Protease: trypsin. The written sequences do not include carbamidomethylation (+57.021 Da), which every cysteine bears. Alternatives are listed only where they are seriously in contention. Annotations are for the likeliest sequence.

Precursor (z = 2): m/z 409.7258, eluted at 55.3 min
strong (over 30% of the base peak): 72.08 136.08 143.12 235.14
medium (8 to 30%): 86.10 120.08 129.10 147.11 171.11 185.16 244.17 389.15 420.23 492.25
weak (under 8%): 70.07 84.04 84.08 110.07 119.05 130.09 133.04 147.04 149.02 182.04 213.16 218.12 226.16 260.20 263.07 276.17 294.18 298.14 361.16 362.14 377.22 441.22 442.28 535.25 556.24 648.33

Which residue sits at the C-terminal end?
K, lysine.

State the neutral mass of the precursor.
Mass (neutral) 817.437 Da, computed as (m/z − 1.00728) × 2.

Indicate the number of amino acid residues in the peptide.
7 residues in total.

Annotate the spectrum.
147.11 y1, 260.20 y2, 420.23 y3, 535.25 y4, 648.33 y5, 171.11 b2, 129.10 y1-H2O, 130.09 y1-NH3, 143.12 a2, 185.16 int(VL-CO), 213.16 int(VL), 389.15 int(LDC), 72.08 immonium V, 84.08 immonium K-NH3, 86.10 immonium L/I, 133.04 immonium C(cam)

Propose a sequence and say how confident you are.
AVLDCLK (firm, 98%)